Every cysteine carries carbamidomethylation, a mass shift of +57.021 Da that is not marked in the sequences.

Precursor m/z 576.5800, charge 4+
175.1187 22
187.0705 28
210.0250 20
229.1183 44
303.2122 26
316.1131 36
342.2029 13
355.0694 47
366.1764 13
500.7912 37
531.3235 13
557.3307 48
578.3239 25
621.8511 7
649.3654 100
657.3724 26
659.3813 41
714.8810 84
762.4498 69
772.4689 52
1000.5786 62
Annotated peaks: [(175.1187, "y1"), (303.2122, "y2"), (531.3235, "y4"), (659.3813, "y5"), (772.4689, "y6"), (1000.5786, "y8"), (500.7912, "y8^2"), (557.3307, "y9^2"), (621.8511, "y10^2"), (657.3724, "y11^2"), (714.8810, "y12^2"), (229.1183, "b2"), (366.1764, "b3"), (578.3239, "b5"), (649.3654, "b6"), (762.4498, "b7"), (187.0705, "int. DA"), (316.1131, "int. DAE"), (342.2029, "int. LLD")]
Call: VEHVLALLDAEIDLLQVEKR
Confidence: secure, 99%
Theoretical neutral mass: 2302.2896 Da | Cleavages seen: 15 of 19 | From protein: Lon protease (lon-II, Q88KI8) | Position in protein: 189-208 | Species: Pseudomonas putida | Neutral mass: 2302.291 Da | Order taken from the database: V1-E2, V4-L5, D13-L14, V17-E18

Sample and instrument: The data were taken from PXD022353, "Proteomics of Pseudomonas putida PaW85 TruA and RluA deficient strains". The sample was prepared from Pseudomonas putida KT2440. The sample: strain: PaW85 (KT2440 isogenic); material: whole cells; genotype: truA deletion; medium: M9 glucose + casamino acids; time: mid-log phase. Protease used: trypsin. Which instrument? LTQ Orbitrap XL.